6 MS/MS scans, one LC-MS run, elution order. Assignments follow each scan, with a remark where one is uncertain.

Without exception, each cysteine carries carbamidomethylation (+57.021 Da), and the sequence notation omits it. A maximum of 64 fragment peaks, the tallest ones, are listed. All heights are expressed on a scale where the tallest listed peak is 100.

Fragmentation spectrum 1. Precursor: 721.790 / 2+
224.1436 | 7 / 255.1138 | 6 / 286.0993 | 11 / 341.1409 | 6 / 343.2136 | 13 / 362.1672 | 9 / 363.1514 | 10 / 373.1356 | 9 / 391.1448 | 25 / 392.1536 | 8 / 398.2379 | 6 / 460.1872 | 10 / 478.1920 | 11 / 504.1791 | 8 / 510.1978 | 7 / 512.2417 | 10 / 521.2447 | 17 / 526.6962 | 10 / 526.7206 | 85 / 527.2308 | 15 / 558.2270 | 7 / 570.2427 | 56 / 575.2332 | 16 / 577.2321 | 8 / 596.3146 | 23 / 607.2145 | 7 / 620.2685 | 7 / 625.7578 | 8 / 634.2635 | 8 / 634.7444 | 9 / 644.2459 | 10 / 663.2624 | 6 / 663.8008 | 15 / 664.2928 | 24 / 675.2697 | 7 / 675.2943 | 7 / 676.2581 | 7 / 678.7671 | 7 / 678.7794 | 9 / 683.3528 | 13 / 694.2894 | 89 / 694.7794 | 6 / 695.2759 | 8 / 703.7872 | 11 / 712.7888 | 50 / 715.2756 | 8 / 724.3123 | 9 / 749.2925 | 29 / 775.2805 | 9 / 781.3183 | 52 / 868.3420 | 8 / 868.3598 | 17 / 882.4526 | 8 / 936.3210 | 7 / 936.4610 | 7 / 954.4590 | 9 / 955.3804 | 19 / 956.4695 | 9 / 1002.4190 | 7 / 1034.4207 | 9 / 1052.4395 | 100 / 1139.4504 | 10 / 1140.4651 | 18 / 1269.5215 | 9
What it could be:
1. SSESPSSSPSS(ph)PAR [0.90]
2. SSESPSSSPS(ph)SPAR [0.10]
The fragments leave the site open.
PTMs: phosphorylation on S11; Cleavages seen: 8 of 13
Peak identities for the first candidate: 1052.4395 y(10) | 694.2894 y(6) | 526.7206 y(10) 2+ | 570.2427 y(11) 2+ | 781.3183 y(7) | 712.7888 parent-H2O 2+ | 749.2925 b(8) | 391.1448 b(4) | 596.3146 y(6)-H3PO4 | 955.3804 y(9) | 521.2447 y(11)-H3PO4 2+ | 868.3598 y(8) | 575.2332 b(6) | 343.2136 y(3) | 683.3528 y(7)-H3PO4 | 286.0993 b(3)-H2O | 478.1920 y(9) 2+ | 363.1514 a(4) | 1139.4504 y(11) | 644.2459 b(7)-H2O | 954.4590 y(10)-H3PO4 | 1034.4207 y(10)-H2O | 373.1356 b(4)-H2O | 625.7578 y(12)-H2O 2+ | 1002.4190 b(11)-H3PO4 | 510.1978 y(4)

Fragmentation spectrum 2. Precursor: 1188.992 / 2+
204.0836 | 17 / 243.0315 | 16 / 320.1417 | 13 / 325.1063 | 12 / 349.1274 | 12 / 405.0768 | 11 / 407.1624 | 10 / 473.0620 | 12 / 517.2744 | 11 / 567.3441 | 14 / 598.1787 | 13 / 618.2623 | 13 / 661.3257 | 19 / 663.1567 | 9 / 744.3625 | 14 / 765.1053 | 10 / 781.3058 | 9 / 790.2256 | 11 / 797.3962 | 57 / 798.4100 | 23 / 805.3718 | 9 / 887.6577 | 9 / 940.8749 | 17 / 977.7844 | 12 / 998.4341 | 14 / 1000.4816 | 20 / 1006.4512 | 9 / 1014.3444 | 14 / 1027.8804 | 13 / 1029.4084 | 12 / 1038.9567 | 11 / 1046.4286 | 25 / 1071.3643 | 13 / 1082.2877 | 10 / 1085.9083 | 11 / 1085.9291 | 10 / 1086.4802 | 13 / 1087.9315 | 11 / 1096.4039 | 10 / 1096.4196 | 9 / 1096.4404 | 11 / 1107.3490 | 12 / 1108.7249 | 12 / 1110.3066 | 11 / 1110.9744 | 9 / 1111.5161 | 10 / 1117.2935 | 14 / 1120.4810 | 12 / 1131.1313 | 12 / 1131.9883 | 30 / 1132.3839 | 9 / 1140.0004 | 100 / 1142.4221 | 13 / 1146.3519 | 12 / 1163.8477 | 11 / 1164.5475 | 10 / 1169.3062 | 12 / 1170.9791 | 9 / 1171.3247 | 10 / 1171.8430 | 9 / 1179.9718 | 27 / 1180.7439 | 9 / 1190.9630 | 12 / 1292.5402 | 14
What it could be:
1. GQTPNHNQQDGDSGS(ph)LGSPSASR [0.45]
2. GQTPNHNQQDGDS(ph)GSLGSPSASR [0.25]
3. GQTPNHNQQDGDSGSLGS(ph)PSASR [0.15]
The fragments leave the site open.
Peak identities for the first candidate: 1140.0004 parent-H3PO4 2+ | 661.3257 y(7) | 998.4341 y(10) | 1292.5402 b(12) | 618.2623 b(6)-NH3 | 1120.4810 b(10) | 1087.9315 y(21)-NH3 2+ | 517.2744 y(5) | 1096.4404 y(21) 2+ | 1111.5161 y(22)-H3PO4 2+

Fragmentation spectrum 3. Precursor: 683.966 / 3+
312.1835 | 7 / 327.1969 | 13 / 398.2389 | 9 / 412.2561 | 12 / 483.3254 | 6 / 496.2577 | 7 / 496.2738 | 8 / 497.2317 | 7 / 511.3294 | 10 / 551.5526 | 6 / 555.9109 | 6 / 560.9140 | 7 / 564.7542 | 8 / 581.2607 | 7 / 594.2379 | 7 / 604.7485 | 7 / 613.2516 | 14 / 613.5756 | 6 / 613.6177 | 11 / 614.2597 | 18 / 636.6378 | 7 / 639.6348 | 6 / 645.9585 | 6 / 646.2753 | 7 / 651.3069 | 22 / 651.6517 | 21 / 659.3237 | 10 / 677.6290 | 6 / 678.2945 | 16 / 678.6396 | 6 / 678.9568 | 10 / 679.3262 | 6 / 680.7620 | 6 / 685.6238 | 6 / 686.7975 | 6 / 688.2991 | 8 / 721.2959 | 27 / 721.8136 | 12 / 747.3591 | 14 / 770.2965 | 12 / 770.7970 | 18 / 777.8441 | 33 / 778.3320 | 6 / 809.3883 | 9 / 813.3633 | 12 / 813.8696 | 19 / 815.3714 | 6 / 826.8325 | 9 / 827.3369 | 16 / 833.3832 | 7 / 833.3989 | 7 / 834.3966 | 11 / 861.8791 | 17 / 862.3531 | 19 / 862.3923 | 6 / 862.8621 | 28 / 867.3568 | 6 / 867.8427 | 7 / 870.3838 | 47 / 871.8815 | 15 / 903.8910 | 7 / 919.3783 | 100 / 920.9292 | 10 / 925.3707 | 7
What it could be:
1. LVNALS(ph)EDTGHSSYPSHR [0.70]
2. LVNALSEDT(ph)GHSSYPSHR [0.10]
3. LVNALSEDTGHSS(ph)YPSHR [0.10]
4. LVNALSEDTGHS(ph)SYPSHR [0.05]
The fragments leave the site open.
Peak identities for the first candidate: 919.3783 y(16) 2+ | 870.3838 y(16)-H3PO4 2+ | 777.8441 y(14)-H3PO4 2+ | 862.8621 y(15) 2+ isotope | 721.2959 y(13)-H3PO4 2+ | 651.3069 parent-H3PO4 3+ | 862.3531 y(15) 2+ | 813.8696 y(15)-H3PO4 2+ isotope | 770.7970 y(13) 2+ isotope | 827.3369 y(14) 2+ isotope | 678.2945 parent-NH3 3+ | 613.2516 y(16) 3+ | 327.1969 b(3) | 770.2965 y(13) 2+ | 813.3633 y(15)-H3PO4 2+ | 659.3237 y(5) | 511.3294 b(5) | 826.8325 y(14) 2+ | 398.2389 b(4) | 564.7542 y(10) 2+ | 312.1835 y(2) | 496.2577 y(4) | 646.2753 y(17) 3+ | 833.3832 y(7) | 815.3714 y(7)-H2O | 483.3254 a(5) | 686.7975 y(12) 2+

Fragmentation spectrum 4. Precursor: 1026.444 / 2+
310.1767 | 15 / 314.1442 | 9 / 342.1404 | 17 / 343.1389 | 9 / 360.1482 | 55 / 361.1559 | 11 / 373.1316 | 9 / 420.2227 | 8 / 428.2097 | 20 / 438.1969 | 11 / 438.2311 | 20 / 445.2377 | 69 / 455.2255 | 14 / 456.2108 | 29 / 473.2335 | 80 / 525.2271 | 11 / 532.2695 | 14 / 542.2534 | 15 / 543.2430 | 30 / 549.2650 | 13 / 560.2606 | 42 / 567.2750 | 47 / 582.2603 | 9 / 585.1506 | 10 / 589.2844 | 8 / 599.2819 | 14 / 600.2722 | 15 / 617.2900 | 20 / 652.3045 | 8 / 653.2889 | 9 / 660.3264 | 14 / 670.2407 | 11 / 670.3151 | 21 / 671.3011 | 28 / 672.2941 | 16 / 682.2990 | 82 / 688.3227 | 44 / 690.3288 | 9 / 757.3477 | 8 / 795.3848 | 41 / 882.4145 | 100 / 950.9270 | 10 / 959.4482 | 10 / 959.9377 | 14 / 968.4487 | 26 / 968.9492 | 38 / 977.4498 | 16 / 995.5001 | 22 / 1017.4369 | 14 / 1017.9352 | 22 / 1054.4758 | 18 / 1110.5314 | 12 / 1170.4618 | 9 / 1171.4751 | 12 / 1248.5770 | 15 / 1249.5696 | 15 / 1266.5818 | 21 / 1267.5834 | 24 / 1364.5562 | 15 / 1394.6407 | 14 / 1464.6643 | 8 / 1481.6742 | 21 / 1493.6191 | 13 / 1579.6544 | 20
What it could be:
1. TGSNISGASS(ph)DISLDEQYK [0.85]
2. TGSNISGAS(ph)SDISLDEQYK [0.10]
The fragments leave the site open.
PTMs: phosphorylation on S10; Cleavages seen: 13 of 18
Peak identities for the first candidate: 882.4145 y(7) | 682.2990 y(5) | 473.2335 b(5) | 445.2377 a(5) | 360.1482 b(4) | 567.2750 y(4) | 688.3227 b(8) | 560.2606 b(6) | 795.3848 y(6) | 543.2430 b(6)-NH3 | 456.2108 b(5)-NH3 | 671.3011 b(8)-NH3 | 1267.5834 y(11)-H3PO4 isotope | 995.5001 y(8) | 1017.9352 parent-NH3 2+ | 1266.5818 y(11)-H3PO4 | 670.3151 b(8)-H2O | 1481.6742 y(14)-H3PO4 | 617.2900 b(7) | 1579.6544 y(14) | 438.2311 y(3) | 342.1404 b(4)-H2O | 977.4498 parent-H3PO4 2+ | 542.2534 b(6)-H2O | 310.1767 y(2) | 1364.5562 y(11) | 532.2695 a(6) | 1017.4369 parent-H2O 2+ | 455.2255 b(5)-H2O | 660.3264 a(8) | 1394.6407 y(13)-H3PO4 | 599.2819 b(7)-H2O | 549.2650 y(4)-H2O | 1171.4751 b(12) isotope | 1110.5314 y(9) | 373.1316 internal DEQ | 1170.4618 b(12) | 420.2227 y(3)-H2O | 757.3477 b(9)-H2O

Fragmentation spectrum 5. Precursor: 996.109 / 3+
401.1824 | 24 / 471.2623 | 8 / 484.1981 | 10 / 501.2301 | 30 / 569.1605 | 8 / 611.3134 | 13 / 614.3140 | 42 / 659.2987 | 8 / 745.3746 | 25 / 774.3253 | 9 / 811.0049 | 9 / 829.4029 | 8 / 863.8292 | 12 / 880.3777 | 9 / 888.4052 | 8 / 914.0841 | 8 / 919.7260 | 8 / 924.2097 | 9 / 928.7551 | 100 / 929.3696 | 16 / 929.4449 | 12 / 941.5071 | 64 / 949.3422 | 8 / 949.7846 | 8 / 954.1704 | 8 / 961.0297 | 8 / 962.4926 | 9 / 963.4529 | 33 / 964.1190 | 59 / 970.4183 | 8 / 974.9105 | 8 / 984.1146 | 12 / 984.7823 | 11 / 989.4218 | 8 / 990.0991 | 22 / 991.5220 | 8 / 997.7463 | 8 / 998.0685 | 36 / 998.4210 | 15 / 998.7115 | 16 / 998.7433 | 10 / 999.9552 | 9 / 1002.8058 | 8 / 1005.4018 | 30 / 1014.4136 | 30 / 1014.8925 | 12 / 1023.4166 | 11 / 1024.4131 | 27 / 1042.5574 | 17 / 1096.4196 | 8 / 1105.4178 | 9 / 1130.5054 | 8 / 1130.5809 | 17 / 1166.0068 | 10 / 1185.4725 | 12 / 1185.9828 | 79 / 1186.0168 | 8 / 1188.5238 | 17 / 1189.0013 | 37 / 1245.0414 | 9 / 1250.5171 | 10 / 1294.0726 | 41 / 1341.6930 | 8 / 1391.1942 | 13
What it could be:
1. MAPTPIPTRS(ph)PSDSS(ph)TASTPVAEQIER [0.15]
2. MAPTPIPTRS(ph)PSDS(ph)STASTPVAEQIER [0.15]
3. MAPTPIPTRS(ph)PSDSST(ph)ASTPVAEQIER [0.15]
4. MAPTPIPTRS(ph)PS(ph)DSSTASTPVAEQIER [0.10]
5. something else [0.45]
The fragments leave the site open.
Peak identities for the first candidate: 928.7551 y(25) 3+ | 941.5071 y(8) | 963.4529 parent-H3PO4 3+ | 1014.4136 b(19)-H2O 2+ | 745.3746 y(6) | 401.1824 b(4) | 990.0991 parent-H2O 3+ | 1188.5238 y(21) 2+ | 1042.5574 y(9) | 929.3696 b(17) 2+ | 611.3134 b(6) | 1014.8925 b(19)-NH3 2+ | 1023.4166 b(19) 2+ | 1245.0414 y(22) 2+ | 880.3777 b(17)-H3PO4 2+ | 471.2623 y(8) 2+

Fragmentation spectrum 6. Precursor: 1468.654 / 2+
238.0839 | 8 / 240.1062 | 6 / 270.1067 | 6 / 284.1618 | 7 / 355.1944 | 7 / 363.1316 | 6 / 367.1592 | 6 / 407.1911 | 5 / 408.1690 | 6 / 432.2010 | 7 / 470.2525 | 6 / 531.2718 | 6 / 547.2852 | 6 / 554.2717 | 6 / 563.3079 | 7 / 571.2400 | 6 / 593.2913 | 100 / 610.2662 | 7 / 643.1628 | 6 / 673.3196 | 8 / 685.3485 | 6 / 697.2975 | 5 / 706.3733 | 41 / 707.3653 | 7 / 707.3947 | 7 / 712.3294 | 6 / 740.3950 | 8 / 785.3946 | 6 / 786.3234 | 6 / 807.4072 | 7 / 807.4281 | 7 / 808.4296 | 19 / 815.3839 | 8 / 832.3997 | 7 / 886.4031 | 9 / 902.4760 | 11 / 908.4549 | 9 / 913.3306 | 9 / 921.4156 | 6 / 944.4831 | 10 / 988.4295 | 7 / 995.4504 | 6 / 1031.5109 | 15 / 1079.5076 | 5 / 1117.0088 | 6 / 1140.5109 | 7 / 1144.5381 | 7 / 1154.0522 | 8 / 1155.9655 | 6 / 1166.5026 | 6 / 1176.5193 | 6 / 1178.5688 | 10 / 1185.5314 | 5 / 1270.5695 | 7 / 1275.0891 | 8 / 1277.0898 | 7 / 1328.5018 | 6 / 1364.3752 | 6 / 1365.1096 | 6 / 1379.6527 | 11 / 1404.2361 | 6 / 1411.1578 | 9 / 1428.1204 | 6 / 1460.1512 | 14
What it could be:
1. VSSPVASGM(ox)SS(ph)PSGGSTVSFSHTLPDFSK [0.25]
2. VSSPVASGM(ox)SSPSGGSTVS(ph)FSHTLPDFSK [0.20]
3. VSSPVASGM(ox)SSPSGGS(ph)TVSFSHTLPDFSK [0.10]
4. VSSPVASGM(ox)S(ph)SPSGGSTVSFSHTLPDFSK [0.10]
5. something else [0.35]
The fragments leave the site open.
Peak identities for the first candidate: 593.2913 y(5) | 706.3733 y(6) | 1031.5109 y(9) | 1460.1512 parent-NH3 2+ | 944.4831 y(8) | 1178.5688 y(10) | 807.4281 y(7) | 832.3997 b(9) | 284.1618 internal SPV | 988.4295 b(11)-H3PO4 | 355.1944 internal SPVA | 685.3485 b(8) | 470.2525 b(5) | 363.1316 internal ASGM(ox)

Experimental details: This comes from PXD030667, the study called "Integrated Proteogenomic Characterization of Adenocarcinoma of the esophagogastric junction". Sample from Homo sapiens. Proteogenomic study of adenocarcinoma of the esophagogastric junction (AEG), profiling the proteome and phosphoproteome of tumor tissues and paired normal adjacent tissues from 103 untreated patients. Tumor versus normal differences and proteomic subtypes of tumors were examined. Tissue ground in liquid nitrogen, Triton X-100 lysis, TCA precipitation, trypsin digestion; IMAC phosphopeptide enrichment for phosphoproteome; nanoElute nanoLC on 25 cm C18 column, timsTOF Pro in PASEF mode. Proteins were subjected to digestion with trypsin.